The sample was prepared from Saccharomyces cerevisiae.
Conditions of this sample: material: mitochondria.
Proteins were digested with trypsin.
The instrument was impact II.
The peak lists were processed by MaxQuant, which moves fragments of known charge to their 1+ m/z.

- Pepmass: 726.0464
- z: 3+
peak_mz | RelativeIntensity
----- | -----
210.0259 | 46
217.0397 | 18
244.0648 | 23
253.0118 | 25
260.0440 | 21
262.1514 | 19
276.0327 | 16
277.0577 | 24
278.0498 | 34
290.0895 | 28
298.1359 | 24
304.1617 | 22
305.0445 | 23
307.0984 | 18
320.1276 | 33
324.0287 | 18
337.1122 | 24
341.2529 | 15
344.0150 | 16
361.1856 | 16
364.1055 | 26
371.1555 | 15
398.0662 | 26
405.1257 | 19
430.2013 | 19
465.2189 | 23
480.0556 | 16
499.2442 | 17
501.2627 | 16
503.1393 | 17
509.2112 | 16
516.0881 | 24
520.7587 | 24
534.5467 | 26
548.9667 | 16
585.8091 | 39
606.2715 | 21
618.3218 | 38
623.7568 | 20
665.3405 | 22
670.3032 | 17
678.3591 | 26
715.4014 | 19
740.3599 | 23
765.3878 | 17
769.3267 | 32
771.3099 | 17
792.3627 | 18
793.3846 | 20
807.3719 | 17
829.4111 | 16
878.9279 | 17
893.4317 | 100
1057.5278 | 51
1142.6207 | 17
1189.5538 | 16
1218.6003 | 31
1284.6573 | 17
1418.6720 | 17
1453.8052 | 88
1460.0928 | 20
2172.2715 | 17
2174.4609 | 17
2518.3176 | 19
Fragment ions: 893.4317 -> y9, 320.1276 -> b3, 618.3218 -> b6, 829.4111 -> b8, 1057.5278 -> b10, 585.8091 -> b11^2, 520.7587 -> b10-17^2
Shortlist:
* GFDGKLPNLDILTNNGSVSSK [very likely, 90%]
Error: +0.1 ppm
Explained intensity: 19%
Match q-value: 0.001
Order not fixed by the main ion series: G1-D3, G4-L6, P7-N8, L9-D10, T13-K21